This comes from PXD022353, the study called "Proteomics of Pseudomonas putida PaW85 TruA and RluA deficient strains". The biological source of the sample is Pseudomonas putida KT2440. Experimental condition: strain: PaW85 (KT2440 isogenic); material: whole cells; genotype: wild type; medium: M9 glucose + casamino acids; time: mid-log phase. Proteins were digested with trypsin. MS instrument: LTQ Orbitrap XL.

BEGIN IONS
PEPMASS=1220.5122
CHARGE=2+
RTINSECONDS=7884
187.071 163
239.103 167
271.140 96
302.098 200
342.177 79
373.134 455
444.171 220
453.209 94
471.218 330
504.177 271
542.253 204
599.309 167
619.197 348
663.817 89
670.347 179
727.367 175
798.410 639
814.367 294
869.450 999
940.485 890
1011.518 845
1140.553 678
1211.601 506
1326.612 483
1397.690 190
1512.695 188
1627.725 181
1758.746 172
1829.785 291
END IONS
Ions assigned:
* 239.103 = y2+ +GY
* 271.140 = b4+
* 342.177 = b5+ +A
* 471.218 = b6+ +E
* 542.253 = b7+ +A
* 727.367 = b9+ +GK
* 798.410 = b10+ +A
* 869.450 = b11+ +A
* 940.485 = b12+ +A
* 1011.518 = b13+ +A
* 1140.553 = b14+ +E
* 1211.601 = b15+ +A
* 1326.612 = b16+ +D
* 663.817 = b16++
* 1397.690 = b17+ +A
* 1512.695 = b18+ +D
* 1627.725 = b19+ +D
* 814.367 = b19++
* 1758.746 = b20+ +M
* 1829.785 = b21+ +A
* 453.209 = b6-H2O+
* 187.071 = internal-AD
* 302.098 = internal-DAD
* 373.134 = internal-ADAD
Possible identities:
- AGAAAEAGKAAAAEADADDMADADAGY (99%)
Calculated monoisotopic mass: 2439.0132 Da
Mass error: -1.4 ppm
Explained intensity: 88%
From protein: Protein RecA (recA, Q88ME4)
Organism: Pseudomonas putida
Neutral mass: 2439.010 Da